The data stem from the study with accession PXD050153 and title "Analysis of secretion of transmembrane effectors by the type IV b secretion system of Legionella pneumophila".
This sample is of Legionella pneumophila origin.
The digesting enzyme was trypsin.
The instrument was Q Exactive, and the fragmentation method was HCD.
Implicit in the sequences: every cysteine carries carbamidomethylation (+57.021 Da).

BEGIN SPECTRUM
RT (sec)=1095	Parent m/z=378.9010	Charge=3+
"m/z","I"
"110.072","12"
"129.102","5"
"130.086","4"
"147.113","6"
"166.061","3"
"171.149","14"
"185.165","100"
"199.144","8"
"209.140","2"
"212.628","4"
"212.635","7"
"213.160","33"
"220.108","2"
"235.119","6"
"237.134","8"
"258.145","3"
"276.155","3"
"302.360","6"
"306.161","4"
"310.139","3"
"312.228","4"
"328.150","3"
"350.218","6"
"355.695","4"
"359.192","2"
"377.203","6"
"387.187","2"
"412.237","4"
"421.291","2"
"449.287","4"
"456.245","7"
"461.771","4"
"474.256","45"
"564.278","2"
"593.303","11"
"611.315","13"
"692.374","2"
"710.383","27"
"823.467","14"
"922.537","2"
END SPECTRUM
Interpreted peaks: 147.113 -> y1, 276.155 -> y2, 377.203 -> y3, 474.256 -> y4, 611.315 -> y5, 306.161 -> y5++, 710.383 -> y6, 355.695 -> y6++, 823.467 -> y7, 412.237 -> y7++, 922.537 -> y8, 461.771 -> y8++, 213.160 -> b2, 312.228 -> b3, 129.102 -> y1-H2O, 130.086 -> y1-NH3, 258.145 -> y2-H2O, 359.192 -> y3-H2O, 456.245 -> y4-H2O, 593.303 -> y5-H2O, 692.374 -> y6-H2O, 185.165 -> a2, 171.149 -> VV-CO internal, 199.144 -> VV internal, 209.140 -> VH-CO internal, 235.119 -> HP internal, 237.134 -> VH internal, 310.139 -> PTE-H2O internal, 328.150 -> PTE internal, 350.218 -> IVH internal, 449.287 -> VIVH internal, 110.072 -> imm(H)
Proposed peptide: LVVIVHPTEK, 0.99
Mods: none | Elemental formula: C53H91N13O14 | Mass error: +0.3 ppm | Bond coverage: 8 of 9 | Protein match: Small ribosomal subunit protein uS10 (rpsJ, Q5ZYP4) | Species: Legionella pneumophila | Neutral mass: 1133.681 Da | Residues whose order the peaks leave open: L1-V2